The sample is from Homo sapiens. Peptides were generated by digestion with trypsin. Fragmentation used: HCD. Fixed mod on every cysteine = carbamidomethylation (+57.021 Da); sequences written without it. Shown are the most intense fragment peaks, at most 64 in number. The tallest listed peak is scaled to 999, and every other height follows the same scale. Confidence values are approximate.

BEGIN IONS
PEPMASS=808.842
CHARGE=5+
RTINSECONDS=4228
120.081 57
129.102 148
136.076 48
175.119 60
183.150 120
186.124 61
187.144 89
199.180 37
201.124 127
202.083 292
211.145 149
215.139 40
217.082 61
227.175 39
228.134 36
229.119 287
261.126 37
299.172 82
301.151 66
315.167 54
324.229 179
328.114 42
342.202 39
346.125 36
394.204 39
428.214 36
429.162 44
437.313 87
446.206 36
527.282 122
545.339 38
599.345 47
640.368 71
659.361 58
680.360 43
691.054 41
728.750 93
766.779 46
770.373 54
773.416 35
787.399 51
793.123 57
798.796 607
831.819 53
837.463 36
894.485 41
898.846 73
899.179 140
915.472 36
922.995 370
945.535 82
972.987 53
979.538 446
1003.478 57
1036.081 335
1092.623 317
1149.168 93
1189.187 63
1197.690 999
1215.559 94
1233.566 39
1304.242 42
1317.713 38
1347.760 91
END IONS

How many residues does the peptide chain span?
36 residues in total.

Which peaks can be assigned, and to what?
175.12 is y1+ +R | 545.34 is y4+ +EKL | 945.54 is y8+ | 1317.71 is y11+ +RTD | 659.36 is y11++ | 773.42 is y13++ +ID | 837.46 is y14++ +K | 894.49 is y15++ +N | 923.00 is y16++ +G | 979.54 is y17++ +L | 1036.08 is y18++ +I | 691.05 is y18+++ | 1092.62 is y19++ +L | 728.75 is y19+++ | 1149.17 is y20++ +I | 1197.69 is y21++ +P | 798.80 is y21+++ | 831.82 is y22+++ +V | 1304.24 is y23++ +N | 1347.76 is y24++ +S | 898.85 is y24+++ | 229.12 is b2+ +VE | 342.20 is b3+ +L | 527.28 is b5+ +NA | 640.37 is b6+ +L | 787.40 is b7+ +M[+15.9949] | 1003.48 is b9+ +TD | 1233.57 is b11+ +ET | 1189.19 is y21-NH3++ | 770.37 is b7-NH3+ | 1215.56 is b11-H2O+ | 201.12 is a2+ | 183.15 is internal-PI-CO | 187.14 is internal-TI-CO | 199.18 is internal-IL-CO | 202.08 is internal-SN | 211.15 is internal-PI | 215.14 is internal-TI | 217.08 is internal-TD | 227.18 is internal-IL | 228.13 is internal-LN | 261.13 is internal-LM[+15.9949] | 299.17 is internal-LNA | 301.15 is internal-SNV | 315.17 is internal-ISN | 324.23 is internal-PIL | 328.11 is internal-TDE-H2O | 346.13 is internal-TDE | 428.21 is internal-ELNA | 437.31 is internal-PILI | 446.21 is internal-NALM[+15.9949] | 899.18 is y24+++ isotope

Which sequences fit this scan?
VELNALM[+15.9949]TDETISNVPILILGNKIDRTDAISEEKLR (prob. 0.99)

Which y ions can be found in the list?
y1, y4, y8, y11, y13, y14, y15, y16, y17, y18, y19, y20, y21, y22, y23 and y24.

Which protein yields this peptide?
Small COPII coat GTPase SAR1A (SAR1A, Q9NR31), residues 113 to 148.